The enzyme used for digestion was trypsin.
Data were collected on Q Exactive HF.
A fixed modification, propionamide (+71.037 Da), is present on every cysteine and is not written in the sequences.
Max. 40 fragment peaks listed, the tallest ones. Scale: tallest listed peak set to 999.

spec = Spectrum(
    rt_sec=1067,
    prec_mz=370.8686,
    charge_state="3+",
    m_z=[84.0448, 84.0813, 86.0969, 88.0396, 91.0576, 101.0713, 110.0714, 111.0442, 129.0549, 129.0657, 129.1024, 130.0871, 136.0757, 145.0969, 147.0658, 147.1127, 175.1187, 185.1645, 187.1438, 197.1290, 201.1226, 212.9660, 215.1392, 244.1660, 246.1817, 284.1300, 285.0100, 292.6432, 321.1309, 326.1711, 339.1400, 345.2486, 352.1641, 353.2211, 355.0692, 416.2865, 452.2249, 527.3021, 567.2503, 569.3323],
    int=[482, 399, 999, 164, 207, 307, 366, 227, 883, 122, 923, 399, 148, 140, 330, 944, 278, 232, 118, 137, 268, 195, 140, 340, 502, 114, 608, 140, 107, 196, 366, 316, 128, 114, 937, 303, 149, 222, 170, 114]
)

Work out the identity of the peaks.
86.10 -> immonium L/I, 147.11 -> y1, 129.10 -> y1-H2O, 246.18 -> y2, 84.04 -> immonium Q-NH3, 84.08 -> immonium K-NH3, 130.09 -> y1-NH3, 339.14 -> b3, 110.07 -> immonium H, 345.25 -> y3, 101.07 -> immonium Q, 416.29 -> y4, 567.25 -> b5, 88.04 -> immonium D, 452.22 -> b4, 284.13 -> b5 2+, 321.13 -> b3-H2O

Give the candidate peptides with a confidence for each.
SNHIDQAVVK, firm